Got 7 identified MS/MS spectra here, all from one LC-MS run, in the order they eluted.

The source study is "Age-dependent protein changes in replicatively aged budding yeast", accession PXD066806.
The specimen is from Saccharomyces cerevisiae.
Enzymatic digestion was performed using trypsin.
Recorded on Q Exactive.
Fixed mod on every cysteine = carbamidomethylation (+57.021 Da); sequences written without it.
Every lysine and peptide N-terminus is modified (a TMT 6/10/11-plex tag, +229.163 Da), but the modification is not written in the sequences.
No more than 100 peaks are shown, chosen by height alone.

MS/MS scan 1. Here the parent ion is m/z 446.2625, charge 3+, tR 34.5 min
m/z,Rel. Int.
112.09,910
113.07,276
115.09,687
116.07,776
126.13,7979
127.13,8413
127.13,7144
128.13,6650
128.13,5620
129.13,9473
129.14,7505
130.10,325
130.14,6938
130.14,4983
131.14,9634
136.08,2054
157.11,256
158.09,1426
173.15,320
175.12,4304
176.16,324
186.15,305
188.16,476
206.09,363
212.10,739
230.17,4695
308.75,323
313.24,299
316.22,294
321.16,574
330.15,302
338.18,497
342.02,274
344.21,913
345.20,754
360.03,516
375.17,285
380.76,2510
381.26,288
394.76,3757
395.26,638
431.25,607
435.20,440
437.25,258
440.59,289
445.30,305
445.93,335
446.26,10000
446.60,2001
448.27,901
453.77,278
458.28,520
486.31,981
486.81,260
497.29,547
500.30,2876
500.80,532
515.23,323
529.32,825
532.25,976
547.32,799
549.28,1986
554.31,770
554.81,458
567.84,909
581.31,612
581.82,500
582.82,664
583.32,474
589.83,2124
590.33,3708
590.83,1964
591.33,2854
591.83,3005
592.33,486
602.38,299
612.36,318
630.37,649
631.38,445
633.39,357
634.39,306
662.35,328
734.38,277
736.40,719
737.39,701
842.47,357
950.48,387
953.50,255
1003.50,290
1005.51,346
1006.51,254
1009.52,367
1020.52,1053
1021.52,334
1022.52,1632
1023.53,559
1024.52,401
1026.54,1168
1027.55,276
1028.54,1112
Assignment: NSKPNYR (prob. 95%)
Precursor mass error: -0.6 ppm
Peak labels: 446.26 prec 3+ | 131.14 tag reporter | 129.13 tag reporter | 127.13 tag reporter | 126.13 tag reporter | 129.14 tag reporter | 127.13 tag reporter | 130.14 tag reporter | 128.13 tag reporter | 128.13 tag reporter | 130.14 tag reporter | 230.17 tag ion | 175.12 y1 | 394.76 b3 2+ | 500.30 b5 2+ | 136.08 Y immonium | 446.60 prec 3+ M+1 | 549.28 y4 | 158.09 y1-NH3 | 532.25 y4-NH3 | 344.21 b1 | 112.09 R-NH3 immonium | 395.26 b3 2+ M+1 | 431.25 b2 | 321.16 y2-NH3 | 497.29 y6 2+ | 500.80 b5 2+ M+1 | 338.18 y2 | 435.20 y3-NH3 | 316.22 a1 | 440.59 prec-NH3 3+ | 375.17 int(PNY) | 453.77 y5 2+ | 157.11 y1-H2O

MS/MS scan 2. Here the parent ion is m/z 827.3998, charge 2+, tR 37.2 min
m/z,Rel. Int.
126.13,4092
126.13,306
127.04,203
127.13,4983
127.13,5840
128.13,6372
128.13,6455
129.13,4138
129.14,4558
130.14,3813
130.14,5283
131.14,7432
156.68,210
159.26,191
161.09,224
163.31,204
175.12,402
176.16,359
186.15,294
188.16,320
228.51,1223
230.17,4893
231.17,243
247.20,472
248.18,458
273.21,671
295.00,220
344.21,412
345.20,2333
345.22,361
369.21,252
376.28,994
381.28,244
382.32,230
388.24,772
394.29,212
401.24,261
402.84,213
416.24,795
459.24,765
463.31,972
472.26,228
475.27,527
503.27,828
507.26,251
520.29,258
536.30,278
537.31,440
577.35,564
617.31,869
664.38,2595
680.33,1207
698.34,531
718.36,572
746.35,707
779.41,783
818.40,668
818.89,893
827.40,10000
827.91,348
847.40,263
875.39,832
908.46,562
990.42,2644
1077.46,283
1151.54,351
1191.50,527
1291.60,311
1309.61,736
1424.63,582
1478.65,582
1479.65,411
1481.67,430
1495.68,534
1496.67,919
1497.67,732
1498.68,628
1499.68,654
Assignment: DASNEEDSNSK (prob. 99%)
Precursor mass error: -2.7 ppm
Peak labels: 131.14 tag reporter | 128.13 tag reporter | 128.13 tag reporter | 127.13 tag reporter | 130.14 tag reporter | 127.13 tag reporter | 230.17 tag ion | 129.14 tag reporter | 129.13 tag reporter | 126.13 tag reporter | 130.14 tag reporter | 990.42 b7 | 664.38 y4 | 345.20 b1 | 376.28 y1 | 463.31 y2 | 818.89 prec-NH3 2+ | 617.31 b4 | 875.39 b6 | 503.27 b3 | 416.24 b2 | 779.41 y5 | 388.24 a2 | 1309.61 y10 | 746.35 b5 | 818.40 prec-H2O 2+ | 718.36 a5 | 577.35 y3 | 908.46 y6 | 475.27 a3 | 1191.50 b9 | 1151.54 y8 | 1291.60 y10-H2O | 126.13 tag reporter | 1077.46 b8 | 847.40 a6 | 231.17 tag ion M+1

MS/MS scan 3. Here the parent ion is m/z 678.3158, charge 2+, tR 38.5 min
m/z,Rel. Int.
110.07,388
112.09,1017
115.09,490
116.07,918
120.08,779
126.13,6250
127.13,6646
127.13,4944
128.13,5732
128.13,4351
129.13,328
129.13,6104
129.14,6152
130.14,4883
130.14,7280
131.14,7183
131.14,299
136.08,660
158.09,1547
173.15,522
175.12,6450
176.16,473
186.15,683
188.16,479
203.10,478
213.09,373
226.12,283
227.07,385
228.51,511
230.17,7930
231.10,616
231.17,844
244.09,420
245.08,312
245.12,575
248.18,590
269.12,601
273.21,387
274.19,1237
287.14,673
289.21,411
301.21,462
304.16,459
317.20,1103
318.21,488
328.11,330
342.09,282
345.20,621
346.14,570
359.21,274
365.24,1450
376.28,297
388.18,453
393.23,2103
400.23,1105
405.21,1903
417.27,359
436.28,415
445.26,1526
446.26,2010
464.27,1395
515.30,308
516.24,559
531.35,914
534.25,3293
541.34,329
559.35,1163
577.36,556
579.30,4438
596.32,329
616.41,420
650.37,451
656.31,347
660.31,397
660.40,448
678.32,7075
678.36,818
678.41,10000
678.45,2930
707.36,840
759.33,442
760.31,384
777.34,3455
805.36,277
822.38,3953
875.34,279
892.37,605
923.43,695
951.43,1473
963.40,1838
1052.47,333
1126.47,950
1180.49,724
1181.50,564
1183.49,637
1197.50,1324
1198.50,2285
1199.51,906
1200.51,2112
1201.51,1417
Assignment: YADQDETER (prob. 99%)
Precursor mass error: -2.5 ppm
Peak labels: 230.17 tag ion | 130.14 tag reporter | 131.14 tag reporter | 678.32 prec 2+ | 127.13 tag reporter | 175.12 y1 | 126.13 tag reporter | 129.14 tag reporter | 129.13 tag reporter | 128.13 tag reporter | 127.13 tag reporter | 130.14 tag reporter | 579.30 b3 | 128.13 tag reporter | 822.38 b5 | 777.34 y6 | 534.25 y4 | 393.23 b1 | 446.26 b2-H2O | 405.21 y3 | 963.40 y8 | 158.09 y1-NH3 | 951.43 b6 | 365.24 a1 | 464.27 b2 | 112.09 R-NH3 immonium | 231.17 tag ion M+1 | 707.36 b4 | 923.43 a6 | 287.14 y2-NH3 | 136.08 Y immonium | 231.10 int(ET) | 892.37 y7 | 516.24 y4-H2O | 203.10 int(ET-CO) | 304.16 y2 | 388.18 y3-NH3 | 759.33 y6-H2O | 244.09 int(DQ) | 436.28 a2 | 227.07 int(DE-H2O) | 760.31 y6-NH3 | 213.09 int(ET-H2O) | 1052.47 b7 | 129.13 tag reporter | 245.08 int(DE) | 131.14 tag reporter | 875.34 y7-NH3 | 805.36 b5-NH3

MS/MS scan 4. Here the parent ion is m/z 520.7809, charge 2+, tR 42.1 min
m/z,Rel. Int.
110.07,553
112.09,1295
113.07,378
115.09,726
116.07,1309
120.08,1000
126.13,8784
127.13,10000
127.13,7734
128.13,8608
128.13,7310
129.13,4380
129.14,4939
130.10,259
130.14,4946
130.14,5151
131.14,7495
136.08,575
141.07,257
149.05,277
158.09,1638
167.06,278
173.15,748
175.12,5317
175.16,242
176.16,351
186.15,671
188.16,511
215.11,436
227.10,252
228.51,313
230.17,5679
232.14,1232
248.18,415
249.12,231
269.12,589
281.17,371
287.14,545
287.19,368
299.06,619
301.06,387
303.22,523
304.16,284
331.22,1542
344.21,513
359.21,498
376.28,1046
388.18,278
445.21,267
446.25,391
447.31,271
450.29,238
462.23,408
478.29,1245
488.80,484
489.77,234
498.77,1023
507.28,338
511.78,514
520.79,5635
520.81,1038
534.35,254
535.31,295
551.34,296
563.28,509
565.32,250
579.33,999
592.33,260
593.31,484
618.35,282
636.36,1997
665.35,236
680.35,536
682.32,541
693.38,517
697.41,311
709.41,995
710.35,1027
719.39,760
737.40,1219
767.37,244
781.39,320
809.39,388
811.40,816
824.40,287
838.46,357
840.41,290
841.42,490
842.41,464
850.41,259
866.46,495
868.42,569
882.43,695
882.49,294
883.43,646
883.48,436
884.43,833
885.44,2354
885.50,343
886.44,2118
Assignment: TFTGTER (prob. 99%)
Precursor mass error: -2.8 ppm
Peak labels: 127.13 tag reporter | 126.13 tag reporter | 128.13 tag reporter | 127.13 tag reporter | 131.14 tag reporter | 128.13 tag reporter | 230.17 tag ion | 520.79 prec 2+ | 175.12 y1 | 130.14 tag reporter | 130.14 tag reporter | 129.14 tag reporter | 129.13 tag reporter | 636.36 b4 | 158.09 y1-NH3 | 331.22 b1 | 112.09 R-NH3 immonium | 478.29 b2 | 737.40 b5 | 710.35 y6 | 120.08 F immonium | 579.33 b3 | 709.41 a5 | 719.39 b5-H2O | 287.14 y2-NH3 | 303.22 a1 | 511.78 prec-H2O 2+ | 563.28 y5 | 462.23 y4 | 551.34 a3 | 304.16 y2 | 618.35 b4-H2O | 388.18 y3-NH3 | 445.21 y4-NH3 | 450.29 a2

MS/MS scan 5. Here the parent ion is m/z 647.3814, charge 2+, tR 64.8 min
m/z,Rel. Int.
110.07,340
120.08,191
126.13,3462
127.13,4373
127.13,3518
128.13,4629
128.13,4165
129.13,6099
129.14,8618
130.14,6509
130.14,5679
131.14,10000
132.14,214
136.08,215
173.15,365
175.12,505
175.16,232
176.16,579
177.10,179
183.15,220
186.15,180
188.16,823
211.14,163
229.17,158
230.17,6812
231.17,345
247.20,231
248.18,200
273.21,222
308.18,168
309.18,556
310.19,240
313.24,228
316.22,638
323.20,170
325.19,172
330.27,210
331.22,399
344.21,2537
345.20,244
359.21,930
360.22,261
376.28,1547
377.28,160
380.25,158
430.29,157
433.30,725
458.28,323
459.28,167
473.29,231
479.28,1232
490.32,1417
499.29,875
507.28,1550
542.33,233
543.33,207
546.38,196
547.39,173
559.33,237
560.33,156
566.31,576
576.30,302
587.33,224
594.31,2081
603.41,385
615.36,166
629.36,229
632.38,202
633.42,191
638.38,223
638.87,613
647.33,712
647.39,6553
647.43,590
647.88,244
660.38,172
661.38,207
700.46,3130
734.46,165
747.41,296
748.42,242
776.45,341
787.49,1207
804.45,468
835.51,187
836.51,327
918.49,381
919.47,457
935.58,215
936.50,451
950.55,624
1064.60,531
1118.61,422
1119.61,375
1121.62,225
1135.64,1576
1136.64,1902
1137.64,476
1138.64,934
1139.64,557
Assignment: NYSPINK (prob. 99%)
Precursor mass error: -0.9 ppm
Peak labels: 131.14 tag reporter | 129.14 tag reporter | 230.17 tag ion | 647.39 prec 2+ | 130.14 tag reporter | 129.13 tag reporter | 130.14 tag reporter | 128.13 tag reporter | 127.13 tag reporter | 128.13 tag reporter | 127.13 tag reporter | 126.13 tag reporter | 700.46 y4 | 344.21 b1 | 594.31 b3 | 507.28 b2 | 376.28 y1 | 490.32 y2 | 479.28 a2 | 787.49 y5 | 316.22 a1 | 950.55 y6 | 638.87 prec-NH3 2+ | 566.31 a3 | 804.45 b5 | 603.41 y3 | 918.49 b6 | 231.17 tag ion M+1 | 776.45 a5 | 576.30 b3-H2O | 647.88 prec 2+ M+1 | 473.29 y2-NH3 | 638.38 prec-H2O 2+ | 136.08 Y immonium | 132.14 tag reporter M+1 | 325.19 int(PIN) | 377.28 y1 M+1

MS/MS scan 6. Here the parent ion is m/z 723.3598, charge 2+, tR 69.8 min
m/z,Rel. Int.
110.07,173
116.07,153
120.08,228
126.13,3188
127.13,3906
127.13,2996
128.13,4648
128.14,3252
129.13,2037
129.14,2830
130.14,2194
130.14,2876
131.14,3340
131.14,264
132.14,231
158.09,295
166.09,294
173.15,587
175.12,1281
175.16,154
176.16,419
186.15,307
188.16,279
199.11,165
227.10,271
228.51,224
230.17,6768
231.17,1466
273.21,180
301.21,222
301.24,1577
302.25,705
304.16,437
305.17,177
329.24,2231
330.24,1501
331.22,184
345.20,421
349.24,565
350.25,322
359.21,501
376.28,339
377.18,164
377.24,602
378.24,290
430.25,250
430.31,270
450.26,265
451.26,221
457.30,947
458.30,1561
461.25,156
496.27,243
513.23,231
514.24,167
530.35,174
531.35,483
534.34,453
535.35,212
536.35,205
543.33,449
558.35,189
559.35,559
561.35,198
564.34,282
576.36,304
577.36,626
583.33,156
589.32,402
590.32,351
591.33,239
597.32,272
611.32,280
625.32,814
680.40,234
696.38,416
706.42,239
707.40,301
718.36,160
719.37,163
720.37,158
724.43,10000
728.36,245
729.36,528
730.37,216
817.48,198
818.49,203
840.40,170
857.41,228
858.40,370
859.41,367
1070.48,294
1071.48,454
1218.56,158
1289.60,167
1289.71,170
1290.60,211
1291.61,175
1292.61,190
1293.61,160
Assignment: FPDEPTPEER (prob. 90%)
Precursor mass error: +0.9 ppm
Peak labels: 230.17 tag ion | 128.13 tag reporter | 127.13 tag reporter | 131.14 tag reporter | 128.14 tag reporter | 126.13 tag reporter | 127.13 tag reporter | 130.14 tag reporter | 129.14 tag reporter | 130.14 tag reporter | 129.13 tag reporter | 231.17 tag ion M+1 | 175.12 y1 | 377.24 b1 | 349.24 a1 | 304.16 y2 | 589.32 b3 | 158.09 y1-NH3 | 378.24 b1 M+1 | 131.14 tag reporter | 728.36 y6 | 132.14 tag reporter M+1 | 513.23 y4-NH3 | 120.08 F immonium | 857.41 y7 | 305.17 y2 M+1 | 718.36 b4

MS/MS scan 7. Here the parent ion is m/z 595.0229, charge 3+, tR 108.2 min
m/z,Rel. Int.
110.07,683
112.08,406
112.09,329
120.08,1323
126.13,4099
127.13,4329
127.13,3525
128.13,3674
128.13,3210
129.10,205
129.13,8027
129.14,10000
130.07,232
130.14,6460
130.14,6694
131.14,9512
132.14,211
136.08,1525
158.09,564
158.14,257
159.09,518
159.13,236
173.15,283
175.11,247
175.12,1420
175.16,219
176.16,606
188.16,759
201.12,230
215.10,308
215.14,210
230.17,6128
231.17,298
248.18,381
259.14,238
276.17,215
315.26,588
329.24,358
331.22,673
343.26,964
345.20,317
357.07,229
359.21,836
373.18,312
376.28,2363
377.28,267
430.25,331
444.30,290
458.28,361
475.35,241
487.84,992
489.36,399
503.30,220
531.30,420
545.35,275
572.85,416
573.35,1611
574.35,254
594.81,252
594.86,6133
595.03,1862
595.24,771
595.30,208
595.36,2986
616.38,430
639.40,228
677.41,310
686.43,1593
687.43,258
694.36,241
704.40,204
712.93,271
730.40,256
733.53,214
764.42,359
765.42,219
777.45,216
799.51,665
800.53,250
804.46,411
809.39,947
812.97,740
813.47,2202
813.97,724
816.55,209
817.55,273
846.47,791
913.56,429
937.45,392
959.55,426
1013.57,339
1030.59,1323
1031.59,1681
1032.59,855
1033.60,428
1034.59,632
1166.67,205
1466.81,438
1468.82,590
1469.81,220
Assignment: EATYDQIKK (prob. 99%)
Precursor mass error: -1.5 ppm
Peak labels: 129.14 tag reporter | 131.14 tag reporter | 129.13 tag reporter | 130.14 tag reporter | 130.14 tag reporter | 230.17 tag ion | 127.13 tag reporter | 126.13 tag reporter | 128.13 tag reporter | 127.13 tag reporter | 128.13 tag reporter | 595.36 prec 3+ M+1 | 376.28 y1 | 595.03 prec 3+ | 136.08 Y immonium | 487.84 y4 2+ | 809.39 b5 | 359.21 b1 | 331.22 a1 | 531.30 b3 | 937.45 b6 | 430.25 b2 | 677.41 y7 2+ | 231.17 tag ion M+1 | 545.35 y5 2+ | 712.93 y8 2+ | 377.28 y1 M+1 | 694.36 b4 | 733.53 y2 | 132.14 tag reporter M+1 | 704.40 b8 2+